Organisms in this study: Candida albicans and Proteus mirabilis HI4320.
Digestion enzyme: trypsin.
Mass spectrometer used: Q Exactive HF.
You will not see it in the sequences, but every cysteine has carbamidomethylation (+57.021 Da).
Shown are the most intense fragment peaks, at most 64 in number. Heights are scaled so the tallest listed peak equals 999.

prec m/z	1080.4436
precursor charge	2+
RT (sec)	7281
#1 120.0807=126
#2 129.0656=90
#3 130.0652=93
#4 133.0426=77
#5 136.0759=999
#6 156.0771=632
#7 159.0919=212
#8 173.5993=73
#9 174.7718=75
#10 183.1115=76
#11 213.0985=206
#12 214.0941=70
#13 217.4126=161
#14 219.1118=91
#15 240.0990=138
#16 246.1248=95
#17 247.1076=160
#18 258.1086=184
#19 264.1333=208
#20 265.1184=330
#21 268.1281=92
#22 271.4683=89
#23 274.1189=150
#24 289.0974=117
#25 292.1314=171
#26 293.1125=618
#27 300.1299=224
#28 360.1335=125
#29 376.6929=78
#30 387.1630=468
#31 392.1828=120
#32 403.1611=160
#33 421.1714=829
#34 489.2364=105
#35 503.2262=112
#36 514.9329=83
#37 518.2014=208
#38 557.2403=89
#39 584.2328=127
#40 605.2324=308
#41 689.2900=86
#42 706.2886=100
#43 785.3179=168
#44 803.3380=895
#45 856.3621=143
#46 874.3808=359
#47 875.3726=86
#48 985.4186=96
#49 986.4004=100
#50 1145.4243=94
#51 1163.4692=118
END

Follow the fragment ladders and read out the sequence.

Converting the precursor at m/z 1080.4436 (2+) to neutral mass gives 2158.873 Da.

y-ion ladder, read starting at the C-terminus, from H2O plus a proton (19.018):
y1 156.0771: +137.0593 = H
y2 213.0985: +57.0214 = G
y3 300.1299: +87.0314 = S
y4 387.1630: +87.0331 = S
y5 518.2014: +131.0384 = M
y6 605.2324: +87.0310 = S
y7 706.2886: +101.0562 = T
y8 803.3380: +97.0494 = P
y9 874.3808: +71.0428 = A
Between the last y ion and the whole peptide (MH+): 1285.50 = a gap that this step does not resolve

b series from the N-terminal end, starting value H+ (1.007):
b2 293.1125: +292.1052 = a gap that could be E + Y
b3 421.1714: +128.0589 = Q
b4 584.2328: +163.0614 = Y

Given the precursor mass, the b ion at 584.2328 and the y ion at 874.3808 break bonds that are 702.27 apart: a gap that this step does not resolve

Putting the steps together: [gap 292.1052]QY[gap 702.27]APTSMSSGH. This is not a full sequence.

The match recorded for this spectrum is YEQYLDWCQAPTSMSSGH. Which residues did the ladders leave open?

292.1052 = YE (calculated 292.106)
702.27 = LDWC[Carbamidomethyl]Q (calculated 702.280)
Its calculated mass is 2158.872 Da, and the precursor gives 2158.873.

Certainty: 99%
Fragment annotation:
immonium C(cam)	133.0426
immonium Y	136.0759
y1	156.0771
immonium W	159.0919
y2	213.0985
int. EQ-H2O	240.0990
int. EQ	258.1086
int. QY-CO	264.1333
a2	265.1184
int. CQ	289.0974
int. QY	292.1314
b2	293.1125
y3	300.1299
int. CQA	360.1335
y4	387.1630
int. YLD	392.1828
b3-H2O	403.1611
b3	421.1714
y5	518.2014
b4	584.2328
y6	605.2324
y7	706.2886
y8-H2O	785.3179
y8	803.3380
y9-H2O	856.3621
y9	874.3808
y10-NH3	985.4186
y11-NH3	1145.4243